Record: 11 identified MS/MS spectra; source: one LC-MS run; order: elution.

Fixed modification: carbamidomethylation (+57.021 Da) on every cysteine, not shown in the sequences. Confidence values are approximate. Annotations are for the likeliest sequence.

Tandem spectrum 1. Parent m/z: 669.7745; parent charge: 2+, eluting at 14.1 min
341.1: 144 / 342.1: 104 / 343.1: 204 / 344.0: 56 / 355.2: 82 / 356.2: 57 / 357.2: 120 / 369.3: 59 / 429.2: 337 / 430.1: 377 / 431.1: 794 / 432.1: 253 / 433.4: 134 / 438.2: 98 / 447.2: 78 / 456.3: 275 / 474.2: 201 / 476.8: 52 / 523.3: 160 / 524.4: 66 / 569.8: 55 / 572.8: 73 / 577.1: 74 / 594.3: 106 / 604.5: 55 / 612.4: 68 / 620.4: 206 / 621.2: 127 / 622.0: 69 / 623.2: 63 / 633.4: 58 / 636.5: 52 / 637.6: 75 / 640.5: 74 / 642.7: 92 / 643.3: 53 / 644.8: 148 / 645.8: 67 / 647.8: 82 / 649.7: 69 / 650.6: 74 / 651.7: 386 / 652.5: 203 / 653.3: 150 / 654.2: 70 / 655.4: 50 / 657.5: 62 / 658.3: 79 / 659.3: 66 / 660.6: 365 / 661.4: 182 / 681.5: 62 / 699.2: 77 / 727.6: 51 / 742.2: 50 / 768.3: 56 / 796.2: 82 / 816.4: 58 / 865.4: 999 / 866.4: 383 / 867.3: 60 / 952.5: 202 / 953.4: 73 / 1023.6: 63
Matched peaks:
523.3,y_4
594.3,y_5 +A
681.5,y_6 +S
341.1,y_6++
768.3,y_7 +S
865.4,y_8 +P
433.4,y_8++
952.5,y_9 +S
476.8,y_9++
1023.6,y_10 +A
569.8,y_11++ +D
474.2,b_5
658.3,b_7 +PS
816.4,b_9 +SA
369.3,b_4-H2O
456.3,b_5-H2O
660.6,parent-H2O++
524.4,y_4 iso1
866.4,y_8 iso1
953.4,y_9 iso1
Proposed peptides:
* EADASPSSAGMCR (confidence 99%)
Formula: C50H83N17O22S2; Precursor error: +0.3 ppm; Stretches of unproven order: E1-A2, G10-R13

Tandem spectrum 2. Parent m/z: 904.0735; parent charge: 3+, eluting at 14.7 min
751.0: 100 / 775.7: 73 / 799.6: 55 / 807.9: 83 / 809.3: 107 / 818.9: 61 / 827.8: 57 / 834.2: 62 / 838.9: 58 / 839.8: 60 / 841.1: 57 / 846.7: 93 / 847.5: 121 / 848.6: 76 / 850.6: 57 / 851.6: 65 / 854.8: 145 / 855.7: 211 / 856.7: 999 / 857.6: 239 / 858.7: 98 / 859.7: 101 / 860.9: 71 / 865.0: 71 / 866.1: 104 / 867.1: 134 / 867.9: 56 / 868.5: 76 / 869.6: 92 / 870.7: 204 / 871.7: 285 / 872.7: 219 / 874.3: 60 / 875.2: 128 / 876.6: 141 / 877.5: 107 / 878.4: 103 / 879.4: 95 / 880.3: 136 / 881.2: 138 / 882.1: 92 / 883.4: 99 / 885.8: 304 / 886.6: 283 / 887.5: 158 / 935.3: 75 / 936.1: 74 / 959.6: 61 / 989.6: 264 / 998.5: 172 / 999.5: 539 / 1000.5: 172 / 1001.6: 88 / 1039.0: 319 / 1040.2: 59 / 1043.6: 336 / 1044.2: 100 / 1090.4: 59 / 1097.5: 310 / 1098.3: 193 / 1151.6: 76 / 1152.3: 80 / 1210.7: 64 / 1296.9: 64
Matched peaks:
959.6,y_11
751.0,y_18++
807.9,y_20++ +GG
856.7,y_21++ +P
999.5,b_8
1210.7,b_11 +PGG
775.7,b_16++
818.9,b_17++ +S
876.6,b_18++ +D
1000.5,b_8 iso1
Proposed peptides:
* RQQQETVEPGGPGGGASDTGGPDGGGGER (confidence 90%)
Formula: C106H168N38O46; Precursor error: +0.4 ppm; Organism: Rattus norvegicus; Stretches of unproven order: R1-E8, P12-A16, T19-R29

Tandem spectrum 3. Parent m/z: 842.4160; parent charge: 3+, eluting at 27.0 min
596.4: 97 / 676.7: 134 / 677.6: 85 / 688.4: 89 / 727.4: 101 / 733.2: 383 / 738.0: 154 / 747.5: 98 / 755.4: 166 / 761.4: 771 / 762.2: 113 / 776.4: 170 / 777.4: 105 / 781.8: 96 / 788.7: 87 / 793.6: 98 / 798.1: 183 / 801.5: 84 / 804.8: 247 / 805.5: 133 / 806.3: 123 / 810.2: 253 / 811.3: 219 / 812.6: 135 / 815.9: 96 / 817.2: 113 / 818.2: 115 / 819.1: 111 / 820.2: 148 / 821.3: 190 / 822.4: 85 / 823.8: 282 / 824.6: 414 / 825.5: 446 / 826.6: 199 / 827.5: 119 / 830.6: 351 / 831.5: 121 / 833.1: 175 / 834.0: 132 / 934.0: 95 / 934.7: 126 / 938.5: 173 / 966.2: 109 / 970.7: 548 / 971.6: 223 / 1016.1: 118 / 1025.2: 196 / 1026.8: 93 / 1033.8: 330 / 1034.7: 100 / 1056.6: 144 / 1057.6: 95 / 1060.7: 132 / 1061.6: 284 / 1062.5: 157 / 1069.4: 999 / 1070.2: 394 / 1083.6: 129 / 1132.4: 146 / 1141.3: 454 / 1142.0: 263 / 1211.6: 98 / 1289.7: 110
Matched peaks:
596.4,y_5
1061.6,y_9
1289.7,y_11 +DI
738.0,y_13++ +GK
788.7,y_14++ +T
934.0,y_16++ +YQ
1033.8,y_18++ +QA
1069.4,y_19++ +A
733.2,b_13++
776.4,b_14++ +S
1062.5,y_9 iso1
Proposed peptides:
* IM[Oxidation]KAQAYQTGKDISTNYYASQK (confidence 99%)
Formula: C110H173N29O37S; Precursor error: -0.2 ppm; Organism: Rattus norvegicus; Stretches of unproven order: I1-K3, Q5-A6, Y7-Q8, G10-K11, D12-I13, T15-Y17, Y18-K22

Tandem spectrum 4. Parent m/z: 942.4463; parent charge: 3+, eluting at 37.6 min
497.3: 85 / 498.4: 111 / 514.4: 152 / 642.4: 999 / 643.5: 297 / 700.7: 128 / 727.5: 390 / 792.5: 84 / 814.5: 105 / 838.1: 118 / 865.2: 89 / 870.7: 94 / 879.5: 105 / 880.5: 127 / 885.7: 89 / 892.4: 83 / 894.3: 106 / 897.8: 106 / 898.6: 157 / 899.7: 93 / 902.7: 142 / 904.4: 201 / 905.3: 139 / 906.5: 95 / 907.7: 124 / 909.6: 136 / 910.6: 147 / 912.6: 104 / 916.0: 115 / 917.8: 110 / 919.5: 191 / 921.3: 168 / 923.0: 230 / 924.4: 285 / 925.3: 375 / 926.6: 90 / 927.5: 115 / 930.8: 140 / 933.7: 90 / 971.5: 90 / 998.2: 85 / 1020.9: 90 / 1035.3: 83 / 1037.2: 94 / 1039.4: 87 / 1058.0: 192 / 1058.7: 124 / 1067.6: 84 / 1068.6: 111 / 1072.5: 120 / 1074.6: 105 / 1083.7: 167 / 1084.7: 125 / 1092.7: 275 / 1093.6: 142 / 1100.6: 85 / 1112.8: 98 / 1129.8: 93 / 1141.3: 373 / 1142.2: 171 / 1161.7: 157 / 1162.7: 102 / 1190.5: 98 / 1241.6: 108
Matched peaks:
642.4,y_5
814.5,y_7 +GD
927.5,y_8 +L
1072.5,y_19++
1190.5,y_21++ +VH
1067.6,b_10
1092.7,b_20++
1141.3,y_20++ or b_21++
643.5,y_5 iso1
Proposed peptides:
* DTQTVHSNALNEDTQDELGDPRLEK (confidence 99%)
Formula: C115H185N35O48; Precursor error: +2.1 ppm; Organism: Rattus norvegicus; Stretches of unproven order: D1-T4, V5-H6, S7-L10, N11-E17, G19-D20, P21-K25

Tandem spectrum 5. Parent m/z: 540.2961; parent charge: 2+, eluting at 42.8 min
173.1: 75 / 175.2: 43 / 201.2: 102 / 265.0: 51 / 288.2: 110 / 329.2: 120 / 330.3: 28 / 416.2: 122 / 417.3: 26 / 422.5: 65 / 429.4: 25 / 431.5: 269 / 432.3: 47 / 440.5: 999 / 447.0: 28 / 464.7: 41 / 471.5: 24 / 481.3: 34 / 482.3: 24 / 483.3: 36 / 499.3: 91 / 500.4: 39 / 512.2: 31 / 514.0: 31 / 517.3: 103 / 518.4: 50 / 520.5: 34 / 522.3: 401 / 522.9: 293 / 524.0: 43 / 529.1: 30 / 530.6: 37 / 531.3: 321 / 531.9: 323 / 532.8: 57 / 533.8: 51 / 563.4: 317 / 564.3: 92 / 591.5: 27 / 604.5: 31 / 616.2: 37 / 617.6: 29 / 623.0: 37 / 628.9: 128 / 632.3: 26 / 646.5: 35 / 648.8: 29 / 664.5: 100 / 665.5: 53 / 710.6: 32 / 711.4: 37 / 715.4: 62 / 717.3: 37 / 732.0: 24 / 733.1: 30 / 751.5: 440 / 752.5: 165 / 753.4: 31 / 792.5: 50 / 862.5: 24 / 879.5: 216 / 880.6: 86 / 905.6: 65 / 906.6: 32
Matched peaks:
175.2,y_1 +R
288.2,y_2 +L
563.4,y_4 +FQ
664.5,y_5 +T
751.5,y_6 +S
879.5,y_7 +Q
440.5,y_7++
201.2,b_2 +SL
329.2,b_3 +Q
517.3,b_5 +ST
792.5,b_7 +FQ
905.6,b_8 +L
862.5,y_7-NH3
431.5,y_7-H2O++
499.3,b_5-H2O
173.1,a_2
416.2,b_4 or y_3
531.3,parent-H2O++
564.3,y_4 iso1
665.5,y_5 iso1
752.5,y_6 iso1
880.6,y_7 iso1
906.6,b_8 iso1
Proposed peptides:
* SLQSTFQLR (confidence 99%)
Formula: C47H78N14O15; Precursor error: +0.5 ppm; Organism: Rattus norvegicus; Stretches of unproven order: S1-L2, F6-Q7

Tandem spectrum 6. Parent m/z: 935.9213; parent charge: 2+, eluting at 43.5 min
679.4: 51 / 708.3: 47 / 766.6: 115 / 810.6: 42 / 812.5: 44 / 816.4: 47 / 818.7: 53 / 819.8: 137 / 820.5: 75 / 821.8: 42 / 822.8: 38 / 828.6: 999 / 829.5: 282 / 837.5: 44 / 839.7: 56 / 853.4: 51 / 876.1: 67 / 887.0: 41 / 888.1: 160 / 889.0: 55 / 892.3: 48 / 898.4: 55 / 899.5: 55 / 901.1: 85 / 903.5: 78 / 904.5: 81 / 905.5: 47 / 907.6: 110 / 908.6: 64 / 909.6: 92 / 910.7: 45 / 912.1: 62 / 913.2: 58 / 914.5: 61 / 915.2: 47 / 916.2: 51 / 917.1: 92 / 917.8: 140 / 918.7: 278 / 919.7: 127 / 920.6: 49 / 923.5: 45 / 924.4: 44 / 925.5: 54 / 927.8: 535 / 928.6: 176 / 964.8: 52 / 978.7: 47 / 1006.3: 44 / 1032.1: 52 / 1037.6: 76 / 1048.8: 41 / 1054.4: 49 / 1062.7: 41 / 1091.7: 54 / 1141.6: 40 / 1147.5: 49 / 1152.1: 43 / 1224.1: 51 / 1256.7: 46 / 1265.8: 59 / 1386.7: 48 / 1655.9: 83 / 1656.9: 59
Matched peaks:
679.4,y_6
923.5,y_8 +IM
1054.4,y_9 +M
1141.6,y_10 +S
1386.7,y_12 +MN
1655.9,y_15 +PTA
828.6,y_15++
927.8,parent-NH3++
1656.9,y_15 iso1
Proposed peptides:
* SQPTAMNSMIMETSNTK (confidence 99%)
Formula: C74H127N21O29S3; Precursor error: +0.5 ppm; Organism: Rattus norvegicus; Stretches of unproven order: S1-Q2, P3-A5, M6-N7, I10-M11, E12-K17

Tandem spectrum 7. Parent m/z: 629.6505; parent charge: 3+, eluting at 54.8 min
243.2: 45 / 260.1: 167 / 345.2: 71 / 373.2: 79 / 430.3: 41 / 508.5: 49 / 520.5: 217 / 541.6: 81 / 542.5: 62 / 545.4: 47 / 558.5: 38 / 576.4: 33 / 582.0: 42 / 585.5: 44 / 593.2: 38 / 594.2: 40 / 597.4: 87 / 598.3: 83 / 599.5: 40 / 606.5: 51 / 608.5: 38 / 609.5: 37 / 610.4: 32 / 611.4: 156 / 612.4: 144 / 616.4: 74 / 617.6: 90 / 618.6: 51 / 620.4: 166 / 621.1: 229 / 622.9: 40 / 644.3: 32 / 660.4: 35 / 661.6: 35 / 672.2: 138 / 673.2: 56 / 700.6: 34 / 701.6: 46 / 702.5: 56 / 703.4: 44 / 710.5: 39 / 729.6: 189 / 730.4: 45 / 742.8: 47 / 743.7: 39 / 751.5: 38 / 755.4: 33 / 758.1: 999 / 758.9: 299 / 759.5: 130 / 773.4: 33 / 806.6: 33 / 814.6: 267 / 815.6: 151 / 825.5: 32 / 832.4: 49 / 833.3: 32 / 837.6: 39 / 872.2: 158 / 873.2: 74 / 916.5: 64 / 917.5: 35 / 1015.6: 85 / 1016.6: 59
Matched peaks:
616.4,y_5
541.6,y_10++
606.5,y_11++ +E
672.2,y_12++ +M
729.6,y_13++ +D
758.1,y_14++ +G
814.6,y_15++ +L
872.2,y_16++ +D
260.1,b_3 +SGD
373.2,b_4 +L
430.3,b_5 +G
545.4,b_6 +D
1015.6,b_10
597.4,y_11-H2O++
1016.6,b_10 iso1
Proposed peptides:
* SGDLGDMEPLKGAPLMQK (confidence 99%)
Formula: C80H135N21O27S2; Precursor error: +1.0 ppm; Organism: Rattus norvegicus; Stretches of unproven order: S1-G2, P9-L10, K11-A13, P14-K18

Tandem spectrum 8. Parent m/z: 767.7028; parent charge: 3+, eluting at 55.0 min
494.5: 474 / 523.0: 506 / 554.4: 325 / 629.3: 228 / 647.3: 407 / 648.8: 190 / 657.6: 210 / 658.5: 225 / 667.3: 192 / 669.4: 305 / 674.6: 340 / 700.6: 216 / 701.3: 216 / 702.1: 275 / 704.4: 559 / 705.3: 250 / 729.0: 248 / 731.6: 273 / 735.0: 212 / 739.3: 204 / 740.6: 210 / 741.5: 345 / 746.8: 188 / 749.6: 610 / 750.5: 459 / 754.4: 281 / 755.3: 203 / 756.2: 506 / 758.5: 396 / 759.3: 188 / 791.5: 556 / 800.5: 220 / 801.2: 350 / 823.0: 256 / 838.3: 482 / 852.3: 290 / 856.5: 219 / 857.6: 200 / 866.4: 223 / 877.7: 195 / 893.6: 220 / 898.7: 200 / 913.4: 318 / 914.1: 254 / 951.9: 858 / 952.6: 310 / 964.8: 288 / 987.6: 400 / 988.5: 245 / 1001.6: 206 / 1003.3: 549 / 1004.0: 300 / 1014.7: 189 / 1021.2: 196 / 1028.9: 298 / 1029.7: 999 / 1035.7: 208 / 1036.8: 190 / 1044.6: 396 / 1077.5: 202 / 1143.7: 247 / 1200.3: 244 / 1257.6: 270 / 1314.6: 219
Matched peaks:
647.3,y_7
704.4,y_8 +G
791.5,y_9 +S
987.6,y_11 +PV
494.5,y_11++
1044.6,y_12 +G
523.0,y_12++
1143.7,y_13 +V
801.2,y_18++
913.4,y_20++ +PQ
701.3,b_7
1257.6,b_13
1314.6,b_14 +G
756.2,b_16++ +PV
1035.7,b_23++
754.4,b_8-H2O
648.8,b_14-H2O++
705.3,y_8 iso1
988.5,y_11 iso1
Proposed peptides:
* TGSETPQAPMSAVGPVSGGPGGFGR (confidence 90%)
Formula: C97H153N29O34S; Precursor error: +0.4 ppm; Organism: Rattus norvegicus; Stretches of unproven order: T1-T5, P6-Q7, A8-A12, P15-V16, G19-F23, G24-R25

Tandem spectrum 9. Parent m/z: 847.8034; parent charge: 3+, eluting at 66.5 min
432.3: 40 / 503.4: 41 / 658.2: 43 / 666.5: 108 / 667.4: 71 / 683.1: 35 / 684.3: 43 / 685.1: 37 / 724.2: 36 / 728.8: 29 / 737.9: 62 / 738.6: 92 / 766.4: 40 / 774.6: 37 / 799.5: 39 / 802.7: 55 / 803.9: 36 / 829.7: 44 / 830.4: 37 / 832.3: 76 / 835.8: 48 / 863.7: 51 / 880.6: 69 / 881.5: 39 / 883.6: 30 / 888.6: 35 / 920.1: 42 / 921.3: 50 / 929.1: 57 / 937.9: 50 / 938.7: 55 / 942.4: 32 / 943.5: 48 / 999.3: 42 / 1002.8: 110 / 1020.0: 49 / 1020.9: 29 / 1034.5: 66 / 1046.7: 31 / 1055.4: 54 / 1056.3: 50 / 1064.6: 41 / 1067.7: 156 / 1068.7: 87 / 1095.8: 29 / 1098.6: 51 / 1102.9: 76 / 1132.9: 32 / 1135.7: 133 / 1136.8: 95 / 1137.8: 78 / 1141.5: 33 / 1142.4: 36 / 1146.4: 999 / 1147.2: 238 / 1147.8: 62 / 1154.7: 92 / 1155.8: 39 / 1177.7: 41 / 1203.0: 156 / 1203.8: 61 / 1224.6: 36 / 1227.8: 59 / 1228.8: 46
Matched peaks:
503.4,y_4
942.4,y_9
1154.7,y_11 +VL
1146.4,y_21++
1203.0,y_22++ +L
1177.7,b_10
1155.8,y_11 iso1
Proposed peptides:
* HLPEQESVTRIPVLAPTAVQAER (confidence 90%)
Formula: C111H185N33O35; Precursor error: +6.8 ppm; Stretches of unproven order: P3-R10, I11-P12, V13-L14, A15-V19, Q20-R23

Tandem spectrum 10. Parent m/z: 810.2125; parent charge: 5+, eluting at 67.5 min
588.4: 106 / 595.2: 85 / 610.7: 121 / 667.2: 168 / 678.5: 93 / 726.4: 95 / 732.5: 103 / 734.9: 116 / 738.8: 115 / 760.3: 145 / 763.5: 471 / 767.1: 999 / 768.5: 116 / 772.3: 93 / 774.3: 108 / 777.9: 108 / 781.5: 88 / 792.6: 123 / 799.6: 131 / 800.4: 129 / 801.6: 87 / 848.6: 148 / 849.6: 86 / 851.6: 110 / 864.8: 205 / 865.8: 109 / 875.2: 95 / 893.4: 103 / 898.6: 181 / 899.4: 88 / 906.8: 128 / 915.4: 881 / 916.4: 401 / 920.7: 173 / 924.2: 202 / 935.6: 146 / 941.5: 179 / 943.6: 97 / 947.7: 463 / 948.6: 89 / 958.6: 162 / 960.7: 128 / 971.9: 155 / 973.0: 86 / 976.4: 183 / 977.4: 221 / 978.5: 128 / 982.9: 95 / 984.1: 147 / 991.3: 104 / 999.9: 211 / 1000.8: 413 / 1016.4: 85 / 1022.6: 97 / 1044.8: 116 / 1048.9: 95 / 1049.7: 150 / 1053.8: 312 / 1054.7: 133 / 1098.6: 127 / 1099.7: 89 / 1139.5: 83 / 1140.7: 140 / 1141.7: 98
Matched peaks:
851.6,y_7
915.4,y_15++
767.1,y_20+++
1098.6,b_10
678.5,b_12++ +KE
960.7,b_17++
1053.8,b_19++ +EG
1099.7,b_10 iso1
Proposed peptides:
* FAHTNVESLVKEYDDNGEGITIFRPLHLANKFEDK (confidence 90%)
Formula: C182H276N48O57; Precursor error: +2.2 ppm; Organism: Rattus norvegicus; Stretches of unproven order: F1-V10, K11-E12, Y13-D15, N16-G17, E18-G19, T21-L28, A29-K35

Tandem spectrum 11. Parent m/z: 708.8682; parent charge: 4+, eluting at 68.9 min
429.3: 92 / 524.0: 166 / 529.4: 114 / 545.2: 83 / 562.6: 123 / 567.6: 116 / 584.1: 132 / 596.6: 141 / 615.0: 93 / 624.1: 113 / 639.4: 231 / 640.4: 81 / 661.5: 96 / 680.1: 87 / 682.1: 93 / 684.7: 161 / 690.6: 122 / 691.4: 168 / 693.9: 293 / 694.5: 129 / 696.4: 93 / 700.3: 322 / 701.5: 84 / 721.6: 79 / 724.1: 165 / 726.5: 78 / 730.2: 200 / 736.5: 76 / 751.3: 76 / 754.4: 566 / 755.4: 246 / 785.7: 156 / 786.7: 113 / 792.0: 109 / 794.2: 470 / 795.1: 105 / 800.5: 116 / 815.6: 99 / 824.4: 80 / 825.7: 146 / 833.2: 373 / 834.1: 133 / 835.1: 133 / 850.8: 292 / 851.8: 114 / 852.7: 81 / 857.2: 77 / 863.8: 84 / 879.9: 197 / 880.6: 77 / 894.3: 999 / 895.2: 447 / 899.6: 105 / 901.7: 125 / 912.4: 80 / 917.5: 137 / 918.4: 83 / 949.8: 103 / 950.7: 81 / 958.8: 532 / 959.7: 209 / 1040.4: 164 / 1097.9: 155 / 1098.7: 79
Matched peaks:
661.5,y_5
730.2,y_12++
794.2,y_13++ +Q
850.8,y_14++ +L
894.3,y_15++ +S
958.8,y_16++ +E
1040.4,y_17++ +Y
1097.9,y_18++ +D
429.3,b_4
639.4,b_6 +PL
754.4,b_7 +D
917.5,b_8 +Y
624.1,b_11++ +ESL
736.5,b_7-H2O
567.6,y_14+++ or b_10++
640.4,b_6 iso1
755.4,b_7 iso1
918.4,b_8 iso1
Proposed peptides:
* HSFGPLDYESLQQELALKDTVWKK (confidence 90%)
Formula: C130H198N32O39; Precursor error: -2.0 ppm; Organism: Rattus norvegicus; Stretches of unproven order: H1-G4, P5-L6, Q13-D19, T20-K24

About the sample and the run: Species: Rattus norvegicus. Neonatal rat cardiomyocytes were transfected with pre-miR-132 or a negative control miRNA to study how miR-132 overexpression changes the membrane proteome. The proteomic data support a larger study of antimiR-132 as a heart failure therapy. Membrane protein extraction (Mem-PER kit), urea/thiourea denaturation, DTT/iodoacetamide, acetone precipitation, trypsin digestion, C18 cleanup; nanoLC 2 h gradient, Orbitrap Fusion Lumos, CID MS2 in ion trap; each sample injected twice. Experimental condition: material: neonatal rat cardiomyocytes, membrane protein fraction. The digest was prepared with trypsin. MS used: Orbitrap Fusion Lumos. The fragment scans are low resolution (about ±0.5 m/z).